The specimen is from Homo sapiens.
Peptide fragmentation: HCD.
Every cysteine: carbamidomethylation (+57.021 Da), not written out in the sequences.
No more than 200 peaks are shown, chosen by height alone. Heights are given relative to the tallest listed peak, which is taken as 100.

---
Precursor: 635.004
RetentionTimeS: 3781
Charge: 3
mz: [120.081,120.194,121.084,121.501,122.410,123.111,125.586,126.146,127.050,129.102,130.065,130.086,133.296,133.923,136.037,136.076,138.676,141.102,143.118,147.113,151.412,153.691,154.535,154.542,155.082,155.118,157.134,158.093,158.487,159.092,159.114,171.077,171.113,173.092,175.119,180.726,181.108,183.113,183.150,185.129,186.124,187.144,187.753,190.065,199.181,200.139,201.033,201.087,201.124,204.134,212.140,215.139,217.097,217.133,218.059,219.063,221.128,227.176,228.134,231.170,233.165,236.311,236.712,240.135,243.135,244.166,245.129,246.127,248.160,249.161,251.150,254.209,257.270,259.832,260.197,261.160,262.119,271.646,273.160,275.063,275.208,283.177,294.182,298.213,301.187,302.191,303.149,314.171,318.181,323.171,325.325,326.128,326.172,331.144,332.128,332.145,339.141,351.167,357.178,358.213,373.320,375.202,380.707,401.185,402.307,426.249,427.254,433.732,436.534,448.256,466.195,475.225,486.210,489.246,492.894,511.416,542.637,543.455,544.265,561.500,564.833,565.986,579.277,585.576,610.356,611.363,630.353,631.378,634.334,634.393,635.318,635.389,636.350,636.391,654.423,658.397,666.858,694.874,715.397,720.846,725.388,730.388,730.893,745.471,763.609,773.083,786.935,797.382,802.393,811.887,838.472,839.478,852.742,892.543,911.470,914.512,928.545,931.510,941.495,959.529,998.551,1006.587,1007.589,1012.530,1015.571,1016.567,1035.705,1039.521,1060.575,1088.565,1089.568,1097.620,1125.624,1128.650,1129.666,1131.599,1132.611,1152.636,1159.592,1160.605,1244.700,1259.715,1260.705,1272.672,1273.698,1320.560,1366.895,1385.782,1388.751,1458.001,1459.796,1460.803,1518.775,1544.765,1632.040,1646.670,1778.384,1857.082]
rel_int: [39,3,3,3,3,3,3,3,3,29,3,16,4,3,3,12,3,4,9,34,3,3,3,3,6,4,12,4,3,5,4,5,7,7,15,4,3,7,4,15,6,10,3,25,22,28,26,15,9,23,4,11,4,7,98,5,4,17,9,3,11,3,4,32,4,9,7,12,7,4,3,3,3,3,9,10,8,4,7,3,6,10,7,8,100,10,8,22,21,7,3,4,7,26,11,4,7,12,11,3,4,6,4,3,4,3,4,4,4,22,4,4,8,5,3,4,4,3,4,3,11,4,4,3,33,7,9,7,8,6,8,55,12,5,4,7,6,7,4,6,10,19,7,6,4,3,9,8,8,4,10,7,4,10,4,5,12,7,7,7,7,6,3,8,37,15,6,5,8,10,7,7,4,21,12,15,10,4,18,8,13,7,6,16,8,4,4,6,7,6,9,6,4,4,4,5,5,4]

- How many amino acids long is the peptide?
  A total of 17 residues.

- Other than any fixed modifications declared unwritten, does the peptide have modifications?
  Negative.

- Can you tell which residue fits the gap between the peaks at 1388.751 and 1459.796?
  gap=71.045; residue=alanine (A); residue mass=71.037

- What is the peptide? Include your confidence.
  GCILAEMLSNRPIFPGK, 0.99

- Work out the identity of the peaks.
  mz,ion
120.081,imm. F
121.084,imm. F iso1
129.102,y1-H2O
130.086,y1-NH3
147.113,y1
155.082,internal PG
157.134,internal LA-CO
173.092,internal AE-CO
183.113,internal LS-H2O
185.129,internal LA
186.124,y2-H2O
190.065,a2
199.181,internal IL-CO
201.087,internal AE
201.124,internal LS
204.134,y2
217.133,internal FP-CO
218.059,b2
219.063,b2 iso1
227.176,internal IL
233.165,internal IF-CO
245.129,internal FP
261.160,internal IF
283.177,y3-H2O
298.213,internal ILA
301.187,y3
302.191,y3 iso1
303.149,a3
314.171,internal LAE
331.144,b3
332.128,internal AEM
332.145,b3 iso1
358.213,internal PIF
427.254,internal ILAE
448.256,y4
564.833,y10^2+
630.353,y11^2+
658.397,y6
694.874,y12^2+
730.388,y13^2+
730.893,y13^2+ iso1
786.935,y14^2+
928.545,y8
998.551,y9-NH3
1015.571,y9
1016.567,y9 iso1
1128.650,y10
1259.715,y11
1388.751,y12
1459.796,y13
1460.803,y13 iso1

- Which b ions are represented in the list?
  b2 and b3.

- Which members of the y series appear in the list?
  y1, y2, y3, y4, y6, y8, y9, y10, y11, y12, y13 and y14.

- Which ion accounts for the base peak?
  m/z: 301.187 | Ion: y3 | Description: the last 3 residues (PGK), charge 1+